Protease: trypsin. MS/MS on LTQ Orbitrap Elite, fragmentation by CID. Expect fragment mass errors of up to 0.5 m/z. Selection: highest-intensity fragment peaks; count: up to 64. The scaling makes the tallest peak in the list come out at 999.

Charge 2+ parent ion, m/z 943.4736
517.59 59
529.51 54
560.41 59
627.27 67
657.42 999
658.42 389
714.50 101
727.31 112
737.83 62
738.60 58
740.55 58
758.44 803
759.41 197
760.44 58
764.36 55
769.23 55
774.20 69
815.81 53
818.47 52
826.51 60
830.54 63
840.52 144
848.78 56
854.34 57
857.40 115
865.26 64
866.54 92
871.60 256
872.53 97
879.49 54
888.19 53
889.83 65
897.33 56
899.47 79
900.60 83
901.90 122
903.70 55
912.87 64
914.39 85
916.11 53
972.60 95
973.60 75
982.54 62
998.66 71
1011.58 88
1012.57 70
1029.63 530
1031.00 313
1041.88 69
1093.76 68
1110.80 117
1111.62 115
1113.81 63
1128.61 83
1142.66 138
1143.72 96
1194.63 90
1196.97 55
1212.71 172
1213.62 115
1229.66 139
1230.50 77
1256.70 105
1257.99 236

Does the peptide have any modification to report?
No.

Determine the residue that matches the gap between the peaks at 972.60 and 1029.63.
The peaks are 57.03 apart, matching glycine (G) with residue mass 57.02.

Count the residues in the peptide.
The peptide is 17 residues long.

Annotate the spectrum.
y6	657.42
y7	758.44
y10	1029.63
y6+i	658.42
y8	871.60
y7+i	759.41
b11-17	1212.71
b7-17	840.52
b11	1229.66
y11	1142.66
b7	857.40
b11-17+i	1213.62
b6-17	727.31
y12	1256.70
y8+i	872.53
y11+i	1143.72
y9	972.60
y10-18	1011.58
b8	914.39
b10	1128.61
b11+i	1230.50
y9+i	973.60
y5	560.41

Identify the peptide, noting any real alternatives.
- TDINWNLGTLTPEQGAR: almost certain

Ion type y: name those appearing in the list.
y5, y6, y7, y8, y9, y10, y11 and y12.